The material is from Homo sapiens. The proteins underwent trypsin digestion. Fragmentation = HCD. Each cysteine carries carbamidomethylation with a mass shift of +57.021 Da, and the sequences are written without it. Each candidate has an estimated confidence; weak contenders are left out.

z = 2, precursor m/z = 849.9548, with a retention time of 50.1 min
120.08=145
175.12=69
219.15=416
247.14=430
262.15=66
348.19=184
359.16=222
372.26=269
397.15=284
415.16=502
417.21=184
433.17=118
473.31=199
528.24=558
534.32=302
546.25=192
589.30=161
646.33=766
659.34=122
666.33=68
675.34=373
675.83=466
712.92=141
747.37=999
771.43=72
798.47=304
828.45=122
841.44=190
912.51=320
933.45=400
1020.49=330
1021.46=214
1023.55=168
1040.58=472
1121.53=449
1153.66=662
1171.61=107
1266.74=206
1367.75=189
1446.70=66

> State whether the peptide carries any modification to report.
Yes, the peptide carries carbamylation on the N-terminus.

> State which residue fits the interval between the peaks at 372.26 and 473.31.
The gap equals 101.05 and corresponds to threonine (T), which has a residue mass of 101.05.

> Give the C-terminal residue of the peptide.
Lysine (K).

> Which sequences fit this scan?
[Carbamyl]-NSSTIIQNPVETPKK, probability 99%

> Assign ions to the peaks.
372.26 y3, 415.16 b4-H2O, 433.17 b4, 473.31 y4, 528.24 b5-H2O, 546.25 b5, 659.34 b6, 771.43 y14++, 798.47 y7, 841.44 parent-NH3++, 912.51 y8, 1023.55 y9-NH3, 1040.58 y9, 1153.66 y10, 1266.74 y11

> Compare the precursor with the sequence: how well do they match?
Expected m/z 849.9547; deviation +0.1 ppm.

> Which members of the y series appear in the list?
y3, y4, y7, y8, y9, y10, y11 and y14.